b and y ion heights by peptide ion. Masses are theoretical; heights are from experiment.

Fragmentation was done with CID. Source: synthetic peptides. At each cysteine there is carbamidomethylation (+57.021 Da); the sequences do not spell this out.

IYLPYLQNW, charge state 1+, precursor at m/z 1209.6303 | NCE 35
447.199:2 <y3>;
487.292:2 <b4>;
560.283:4 <y4>;
650.355:11 <b5>;
763.439:17 <b6>;
820.399:100 <y6>;
891.497:22 <b7>;
933.483:35 <y7>;
1005.540:18 <b8>

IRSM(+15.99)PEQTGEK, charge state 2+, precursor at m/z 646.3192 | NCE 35
434.225:33 <y4>;
504.260:67 <b4>;
562.283:33 <y5>;
601.313:33 <b5>;
730.355:67 <b6>;
788.378:100 <y7>;
858.414:33 <b7>;
959.461:33 <b8>;
1016.483:33 <b9>;
1022.446:33 <y9>;
1145.526:100 <b10>

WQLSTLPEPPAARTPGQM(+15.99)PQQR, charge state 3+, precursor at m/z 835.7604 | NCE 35
315.145:4 <b2>;
428.229:3 <b3>;
515.261:1 <b4>;
616.309:2 <b5>;
643.325:1 <y11 2+>;
727.370:2 <y13 2+>;
729.393:11 <b6>;
775.896:17 <y14 2+>;
803.383:10 <y6>;
823.438:6 <b15 2+>;
826.446:14 <b7>;
851.949:1 <b16 2+>;
888.944:100 <y16 2+>;
945.486:13 <y17 2+>;
955.488:2 <b8>;
957.457:2 <y8>;
996.010:11 <y18 2+>;
1039.526:20 <y19 2+>;
1052.541:1 <b9>;
1058.505:2 <y9>;
1096.068:39 <y20 2+>

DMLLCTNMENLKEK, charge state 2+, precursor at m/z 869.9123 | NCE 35
247.075:6 <b2>;
276.155:12 <y2>;
360.159:36 <b3>;
404.250:12 <y3>;
473.243:17 <b4>;
503.255:6 <y8 2+>;
517.334:9 <y4>;
553.779:5 <y9 2+>;
631.377:27 <y5>;
633.794:29 <y10 2+>;
690.336:53 <y11 2+>;
732.338:3 <b12 2+>;
734.321:9 <b6>;
746.879:49 <y12 2+>;
760.420:23 <y6>;
796.859:8 <b13 2+>;
812.399:48 <y13 2+>;
848.364:33 <b7>;
891.460:19 <y7>;
979.405:9 <b8>;
1005.503:36 <y8>;
1106.551:67 <y9>;
1108.447:8 <b9>;
1222.490:5 <b10>;
1266.582:100 <y10>;
1335.574:22 <b11>;
1379.666:33 <y11>;
1463.669:3 <b12>;
1492.750:4 <y12>;
1592.712:15 <b13>

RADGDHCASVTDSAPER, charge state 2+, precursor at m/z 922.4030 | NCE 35
343.172:21 <b3>;
400.194:2 <b4>;
401.214:4 <y3>;
472.251:2 <y4>;
515.221:79 <b5>;
516.751:17 <y10 2+>;
559.283:84 <y5>;
652.280:2 <b6>;
674.310:2 <y6>;
722.299:1 <b14 2+>;
775.358:2 <y7>;
844.352:2 <y16 2+>;
874.427:4 <y8>;
883.348:5 <b8>;
961.458:2 <y9>;
1032.496:2 <y10>;
1069.448:2 <b10>;
1170.496:1 <b11>;
1192.526:3 <y11>;
1285.523:73 <b12>;
1329.585:100 <y12>;
1372.555:1 <b13>;
1443.592:5 <b14>;
1444.612:5 <y13>;
1501.634:27 <y14>;
1616.661:2 <y15>;
1669.687:6 <b16>;
1687.698:2 <y16>

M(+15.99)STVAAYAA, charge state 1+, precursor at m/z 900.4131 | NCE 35
324.155:1 <y3>;
395.193:1 <y4>;
435.191:4 <b4>;
466.230:3 <y5>;
506.228:9 <b5>;
565.298:5 <y6>;
577.265:22 <b6>;
666.346:4 <y7>;
740.328:68 <b7>;
811.365:100 <b8>

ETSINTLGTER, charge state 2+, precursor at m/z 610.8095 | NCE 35
231.098:2 <b2>;
304.162:7 <y2>;
318.130:1 <b3>;
395.706:2 <y7 2+>;
405.209:11 <y3>;
431.214:4 <b4>;
452.248:2 <y8 2+>;
462.231:100 <y4>;
495.764:7 <y9 2+>;
545.257:4 <b5>;
546.288:3 <y10 2+>;
575.315:35 <y5>;
646.304:2 <b6>;
676.362:31 <y6>;
759.388:6 <b7>;
790.405:78 <y7>;
816.410:1 <b8>;
903.489:7 <y8>;
917.457:2 <b9>;
990.521:19 <y9>;
1046.500:1 <b10>

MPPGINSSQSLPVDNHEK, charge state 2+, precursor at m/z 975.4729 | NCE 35
383.175:2 <b4>;
413.214:3 <y3>;
496.259:7 <b5>;
527.257:18 <y4>;
610.302:6 <b6>;
627.310:1 <y11 2+>;
642.284:8 <y5>;
697.334:2 <b7>;
727.847:3 <y13 2+>;
741.353:3 <y6>;
784.366:4 <b8>;
812.900:1 <y15 2+>;
838.405:100 <y7>;
861.426:69 <y16 2+>;
902.420:25 <b17 2+>;
909.953:62 <y17 2+>;
912.424:13 <b9>;
951.489:13 <y8>;
999.456:5 <b10>;
1038.521:14 <y9>;
1112.541:55 <b11>;
1166.580:3 <y10>;
1253.612:10 <y11>;
1308.662:7 <b13>;
1340.644:11 <y12>;
1423.689:15 <b14>;
1454.687:18 <y13>;
1537.732:2 <b15>;
1567.771:2 <y14>;
1624.792:10 <y15>;
1674.790:2 <b16>;
1721.845:31 <y16>

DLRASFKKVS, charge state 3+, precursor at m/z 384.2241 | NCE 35
304.692:3 <y5 2+>;
333.213:2 <y3>;
345.682:100 <b6 2+>;
409.730:2 <b7 2+>;
456.257:2 <b4>;
461.308:9 <y4>;
473.777:8 <b8 2+>;
523.311:11 <b9 2+>;
543.289:4 <b5>;
608.377:2 <y5>;
690.357:1 <b6>;
818.452:2 <b7>

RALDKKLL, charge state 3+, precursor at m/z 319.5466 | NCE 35
132.102:13 <y1>;
171.118:4 <b3 2+>;
228.146:18 <b2>;
245.186:4 <y2>;
251.192:100 <y4 2+>;
292.679:3 <b5 2+>;
308.705:15 <y5 2+>;
341.230:13 <b3>;
356.727:35 <b6 2+>;
365.247:42 <y6 2+>;
373.281:11 <y3>;
400.766:2 <y7 2+>;
413.269:49 <b7 2+>;
456.257:96 <b4>;
501.376:5 <y4>;
584.352:8 <b5>;
616.403:2 <y5>